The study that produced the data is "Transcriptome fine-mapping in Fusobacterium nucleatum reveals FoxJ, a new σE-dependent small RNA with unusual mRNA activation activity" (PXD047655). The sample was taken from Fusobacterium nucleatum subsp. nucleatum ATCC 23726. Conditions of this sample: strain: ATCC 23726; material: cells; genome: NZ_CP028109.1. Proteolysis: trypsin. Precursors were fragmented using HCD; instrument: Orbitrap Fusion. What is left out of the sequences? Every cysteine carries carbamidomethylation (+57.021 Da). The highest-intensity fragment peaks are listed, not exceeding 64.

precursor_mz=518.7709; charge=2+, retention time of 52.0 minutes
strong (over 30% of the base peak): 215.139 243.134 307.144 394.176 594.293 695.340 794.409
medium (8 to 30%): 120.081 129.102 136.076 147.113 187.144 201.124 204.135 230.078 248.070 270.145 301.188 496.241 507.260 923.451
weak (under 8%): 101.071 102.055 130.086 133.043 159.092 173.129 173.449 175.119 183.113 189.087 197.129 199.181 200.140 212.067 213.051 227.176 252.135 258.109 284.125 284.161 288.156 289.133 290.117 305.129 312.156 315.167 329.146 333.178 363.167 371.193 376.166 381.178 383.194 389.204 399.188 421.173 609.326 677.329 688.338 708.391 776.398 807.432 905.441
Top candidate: IEVTSLSCK
Probability correct: 99%
Elemental formula: C43H77N11O16S
Calculated mass: 1035.5270 Da
Matched intensity: 74%
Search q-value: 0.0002
Measured neutral mass: 1035.527 Da
Residues the ladder does not order: none
Interpreted peaks: 147.113 is y1, 307.144 is y2, 394.176 is y3, 507.260 is y4, 594.293 is y5, 695.340 is y6, 794.409 is y7, 923.451 is y8, 243.134 is b2, 129.102 is y1-H2O, 130.086 is y1-NH3, 290.117 is y2-NH3, 376.166 is y3-H2O, 289.133 is y5-NH3++, 677.329 is y6-H2O, 776.398 is y7-H2O, 905.441 is y8-H2O, 215.139 is a2, 173.129 is internal VT-CO, 183.113 is internal VT-H2O, 189.087 is internal TS, 201.124 is internal VT, 248.070 is internal SC, 270.145 is internal VTS-H2O, 288.156 is internal VTS, 389.204 is internal TSLS, 102.055 is Imm-E, 133.043 is Imm-C(cam)